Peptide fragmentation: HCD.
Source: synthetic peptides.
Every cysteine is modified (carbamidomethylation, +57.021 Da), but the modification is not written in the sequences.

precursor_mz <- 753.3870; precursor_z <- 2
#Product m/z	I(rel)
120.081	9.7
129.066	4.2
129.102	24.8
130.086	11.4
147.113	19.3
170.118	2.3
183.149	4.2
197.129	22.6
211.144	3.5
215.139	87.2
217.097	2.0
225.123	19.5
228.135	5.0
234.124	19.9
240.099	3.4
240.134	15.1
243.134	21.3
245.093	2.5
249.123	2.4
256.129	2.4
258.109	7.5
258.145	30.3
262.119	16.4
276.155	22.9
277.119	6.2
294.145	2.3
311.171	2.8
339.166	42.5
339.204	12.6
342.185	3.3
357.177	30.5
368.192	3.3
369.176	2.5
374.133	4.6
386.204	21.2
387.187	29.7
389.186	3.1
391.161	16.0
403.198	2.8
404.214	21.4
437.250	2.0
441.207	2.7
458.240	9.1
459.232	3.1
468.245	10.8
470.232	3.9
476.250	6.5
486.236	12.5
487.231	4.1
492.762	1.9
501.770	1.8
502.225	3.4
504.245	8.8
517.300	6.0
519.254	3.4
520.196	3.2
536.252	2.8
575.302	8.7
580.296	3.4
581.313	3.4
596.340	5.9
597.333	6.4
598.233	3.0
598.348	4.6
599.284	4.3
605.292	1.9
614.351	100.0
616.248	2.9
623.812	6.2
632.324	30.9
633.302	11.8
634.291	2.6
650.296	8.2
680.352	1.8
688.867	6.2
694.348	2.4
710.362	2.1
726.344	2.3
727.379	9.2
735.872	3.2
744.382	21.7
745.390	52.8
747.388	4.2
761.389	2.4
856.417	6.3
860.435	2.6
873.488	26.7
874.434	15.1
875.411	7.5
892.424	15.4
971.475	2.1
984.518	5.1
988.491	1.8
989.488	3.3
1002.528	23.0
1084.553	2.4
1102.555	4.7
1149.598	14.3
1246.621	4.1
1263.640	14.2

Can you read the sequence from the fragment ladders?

The neutral mass is 1504.759 Da for the 2+ precursor at m/z 753.3870.

y ladder, starting at 19.018 for water plus a proton, read from the C-terminus:
y1 147.113: +128.095 = K
y2 276.155: +129.042 = E
y3 404.214: +128.059 = Q
y4 517.300: +113.086 = L/I
y5 614.351: +97.051 = P
y6 745.390: +131.039 = M
y7 873.488: +128.098 = K
y8 1002.528: +129.040 = E
y9 1149.598: +147.070 = F
y10 1263.640: +114.042 = N
From the last y ion up to MH+: 242.13 = a gap that may be E + L/I, or K + N (this step gives no order)

Series: b; read from: N-terminus; start: a proton (1.007):
b2 243.134: +242.127 = a gap that may be E + L/I, or K + N (this step gives no order)
b3 357.177: +114.043 = N
b4 504.245: +147.068 = F
b6 761.389: +257.144 = a gap that may be E + K, or R + T (this step gives no order)
b7 892.424: +131.035 = M
b9 1102.555: +210.131 = a gap that may be L/I + P (this step gives no order)
Last b -> MH+ - H2O (whole peptide): 385.20 = a stretch that the mass alone does not identify

Reading, N- to C-terminus: {242.127}NFEKMPLQEK (unresolved stretches are given as masses). L = Leu or Ile.

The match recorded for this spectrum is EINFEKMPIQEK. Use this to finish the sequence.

The gap of 242.127 is EI, calculated 242.127.
Peptide mass: 1504.760 Da (calculated).

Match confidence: near certain, 99%
Explained peaks:
immonium F 120.081
y1-H2O 129.102
y1-NH3 130.086
y1 147.113
PI-CO internal 183.149
PI internal 211.144
a2 215.139
b2-H2O 225.123
IN internal 228.135
NF-CO internal 234.124
QE-H2O internal 240.099
b2 243.134
FE-CO internal 249.123
QE internal 258.109
y2-H2O 258.145
NF internal 262.119
y2 276.155
FE internal 277.119
b3-H2O 339.166
PIQ internal 339.204
MPI internal 342.185
b3 357.177
y3-H2O 386.204
y3-NH3 387.187
EKM internal 389.186
NFE internal 391.161
y3 404.214
y7^2 437.250
PIQE internal 468.245
a4 476.250
b4-H2O 486.236
y8-H2O^2 492.762
y8^2 501.770
b4 504.245
y4 517.300
NFEK internal 519.254
FEKM internal 536.252
y9^2 575.302
y5-H2O 596.340
y5 614.351
y10-NH3^2 623.812
y10^2 632.324
y11-NH3^2 680.352
y11^2 688.867
y6-H2O 727.379
precursor-H2O^2 744.382
y6 745.390
b6 761.389
y7 873.488
b7 892.424
y8-H2O 984.518
y8 1002.528
b9-H2O 1084.553
b9 1102.555
y9 1149.598
y10-NH3 1246.621
y10 1263.640